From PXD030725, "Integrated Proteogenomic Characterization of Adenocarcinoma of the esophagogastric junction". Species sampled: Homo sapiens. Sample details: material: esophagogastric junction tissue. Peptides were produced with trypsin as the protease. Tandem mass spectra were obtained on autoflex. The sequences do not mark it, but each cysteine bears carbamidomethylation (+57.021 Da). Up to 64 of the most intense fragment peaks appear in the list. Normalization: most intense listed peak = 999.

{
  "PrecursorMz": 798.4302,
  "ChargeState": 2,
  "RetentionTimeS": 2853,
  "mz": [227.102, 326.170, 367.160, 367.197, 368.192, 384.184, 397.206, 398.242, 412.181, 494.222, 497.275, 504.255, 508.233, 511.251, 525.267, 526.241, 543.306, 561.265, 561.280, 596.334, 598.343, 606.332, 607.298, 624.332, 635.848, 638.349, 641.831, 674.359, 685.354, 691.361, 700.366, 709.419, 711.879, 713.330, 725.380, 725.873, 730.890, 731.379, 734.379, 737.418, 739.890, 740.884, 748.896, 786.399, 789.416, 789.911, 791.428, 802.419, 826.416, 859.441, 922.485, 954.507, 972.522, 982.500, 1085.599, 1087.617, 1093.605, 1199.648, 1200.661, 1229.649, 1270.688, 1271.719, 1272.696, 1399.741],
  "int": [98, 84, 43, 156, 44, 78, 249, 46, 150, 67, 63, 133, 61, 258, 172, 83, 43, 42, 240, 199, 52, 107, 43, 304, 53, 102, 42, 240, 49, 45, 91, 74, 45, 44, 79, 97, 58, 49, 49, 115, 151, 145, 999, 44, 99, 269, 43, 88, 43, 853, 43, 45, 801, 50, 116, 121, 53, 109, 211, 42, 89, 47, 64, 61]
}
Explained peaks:
367.197 y3 +GYK
504.255 y4 +H
561.280 y5 +G
674.359 y6 +I
802.419 y7 +Q
859.441 y8 +G
972.522 y9 +L
1085.599 y10 +I
543.306 y10^2
1199.648 y11 +N
1270.688 y12 +A
635.848 y12^2
1399.741 y13 +E
700.366 y13^2
748.896 y14^2 +P
326.170 b3 +VPE
397.206 b4 +A
511.251 b5 +N
624.332 b6 +I
737.418 b7 +L
922.485 b9 +GQ
1229.649 b12 +IGH
725.380 b14^2 +GY
691.361 y13-H2O^2
739.890 y14-H2O^2
494.222 b5-NH3
709.419 a7
789.416 precursor-H2O^2
789.911 precursor-NH3^2
227.102 PE internal
398.242 NILG internal
412.181 PEAN internal
525.267 PEANI internal
638.349 PEANIL internal
Putative peptide: VPEANILGQIGHGYK [secure]
Modifications: none | Molecular formula: C72H114N20O21 | Calculated mass: 1594.8467 Da | Intensity explained: 76% | Taxon: Homo sapiens | Neutral mass: 1594.846 Da | Residues the ladder does not order: G13-Y14